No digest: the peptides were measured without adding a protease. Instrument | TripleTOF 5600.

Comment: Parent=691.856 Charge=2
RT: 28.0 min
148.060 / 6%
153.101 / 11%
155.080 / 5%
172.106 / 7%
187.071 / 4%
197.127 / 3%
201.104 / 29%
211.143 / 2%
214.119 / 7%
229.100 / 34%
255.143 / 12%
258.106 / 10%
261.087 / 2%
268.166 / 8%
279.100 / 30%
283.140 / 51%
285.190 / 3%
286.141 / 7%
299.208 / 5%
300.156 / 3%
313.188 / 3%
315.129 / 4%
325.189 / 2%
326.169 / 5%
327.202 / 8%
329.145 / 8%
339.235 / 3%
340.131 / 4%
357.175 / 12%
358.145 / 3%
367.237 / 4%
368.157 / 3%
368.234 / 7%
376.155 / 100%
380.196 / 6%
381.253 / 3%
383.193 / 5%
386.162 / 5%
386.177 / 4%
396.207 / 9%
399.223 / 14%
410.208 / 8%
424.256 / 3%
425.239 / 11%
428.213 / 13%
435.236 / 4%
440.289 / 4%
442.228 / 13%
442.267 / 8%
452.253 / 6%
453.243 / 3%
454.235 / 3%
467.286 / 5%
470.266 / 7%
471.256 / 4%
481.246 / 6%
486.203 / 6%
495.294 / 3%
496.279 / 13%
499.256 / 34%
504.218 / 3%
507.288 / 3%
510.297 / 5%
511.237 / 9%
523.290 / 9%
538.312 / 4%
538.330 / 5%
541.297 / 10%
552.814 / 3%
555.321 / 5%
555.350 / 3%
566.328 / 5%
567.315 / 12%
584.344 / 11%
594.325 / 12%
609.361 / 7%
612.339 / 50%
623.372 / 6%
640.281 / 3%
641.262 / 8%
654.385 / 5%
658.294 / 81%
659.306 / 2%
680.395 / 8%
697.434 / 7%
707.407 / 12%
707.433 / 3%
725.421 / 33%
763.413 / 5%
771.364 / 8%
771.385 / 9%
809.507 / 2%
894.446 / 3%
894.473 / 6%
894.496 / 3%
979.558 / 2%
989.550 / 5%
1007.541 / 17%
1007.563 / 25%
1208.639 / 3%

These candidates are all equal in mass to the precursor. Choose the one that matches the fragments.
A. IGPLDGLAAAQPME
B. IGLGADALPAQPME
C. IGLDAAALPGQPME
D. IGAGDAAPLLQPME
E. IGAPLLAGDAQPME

The answer is C, IGLDAAALPGQPME.

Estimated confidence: 0.99
Labelled peaks: {"376.155": "y3", "658.294": "y6", "283.140": "internal PGQ", "612.339": "b7", "229.100": "internal PM", "725.421": "b8", "279.100": "y2", "1007.563": "b11", "399.223": "b4", "707.407": "b8-H2O", "594.325": "b7-H2O", "357.175": "internal GLDA", "584.344": "a7", "153.101": "b2-H2O", "541.297": "b6", "523.290": "b6-H2O", "511.237": "internal PGQPM", "641.262": "y6-NH3", "329.145": "internal DAAA", "327.202": "internal AAAL", "442.267": "a5", "268.166": "internal LPG", "771.364": "y7", "470.266": "b5", "286.141": "internal GLD", "214.119": "internal AAA", "452.253": "b5-H2O", "380.196": "internal PGQP", "486.203": "y4-H2O", "148.060": "y1", "989.550": "b11-H2O", "187.071": "internal DA", "300.156": "internal LDA", "358.145": "y3-H2O", "640.281": "y6-H2O", "504.218": "y4", "211.143": "internal LP", "261.087": "y2-H2O", "979.558": "a11"}